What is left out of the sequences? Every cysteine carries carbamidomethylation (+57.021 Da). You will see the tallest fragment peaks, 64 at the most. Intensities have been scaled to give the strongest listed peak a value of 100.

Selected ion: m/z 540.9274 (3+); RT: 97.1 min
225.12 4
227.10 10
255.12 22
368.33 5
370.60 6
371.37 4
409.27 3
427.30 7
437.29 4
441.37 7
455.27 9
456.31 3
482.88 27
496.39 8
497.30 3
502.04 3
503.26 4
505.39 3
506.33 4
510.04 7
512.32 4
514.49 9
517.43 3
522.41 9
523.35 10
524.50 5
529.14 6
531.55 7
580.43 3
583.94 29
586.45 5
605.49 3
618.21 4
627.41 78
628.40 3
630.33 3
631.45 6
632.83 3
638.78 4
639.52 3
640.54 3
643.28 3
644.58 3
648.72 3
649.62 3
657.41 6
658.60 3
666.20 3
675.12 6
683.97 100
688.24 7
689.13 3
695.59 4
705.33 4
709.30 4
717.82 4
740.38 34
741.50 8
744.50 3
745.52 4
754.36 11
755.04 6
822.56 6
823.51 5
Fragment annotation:
683.97 → y12^2
627.41 → y11^2
740.38 → y6
583.94 → y10^2
482.88 → y8^2
255.12 → b2
227.10 → a2
455.27 → b4
657.41 → b6
368.33 → b3
437.29 → b4-H2O
643.28 → y5
658.60 → b6+i
456.31 → b4+i
Peptide candidates:
#1 [Delta:H(2)C(2)]-LDISSDSHPFYTGR [0.85]
Modifications: an acetaldehyde adduct on the N-terminus
Precursor mass error: +1.5 ppm
Bonds covered: 6 of 13
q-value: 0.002
Protein match: Large ribosomal subunit protein bL31B (rpmE2, A6QIW4)
Position in protein: 48-61
Organism: Staphylococcus aureus
Observed mass: 1619.760 Da
Stretches of unproven order: L1-D2, S5-D6, S7-H8, F10-R14

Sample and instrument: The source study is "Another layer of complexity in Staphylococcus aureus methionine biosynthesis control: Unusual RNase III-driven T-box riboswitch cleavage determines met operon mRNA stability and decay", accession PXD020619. The sample comes from Staphylococcus aureus subsp. aureus str. Newman. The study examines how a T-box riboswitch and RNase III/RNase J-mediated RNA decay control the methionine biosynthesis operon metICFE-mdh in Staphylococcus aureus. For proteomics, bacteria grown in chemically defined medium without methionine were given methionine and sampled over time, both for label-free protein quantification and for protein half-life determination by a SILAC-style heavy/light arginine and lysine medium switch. Protein digestion was performed with trypsin. How were the ions fragmented? By CID. Fragment m/z values are accurate only to about 0.5.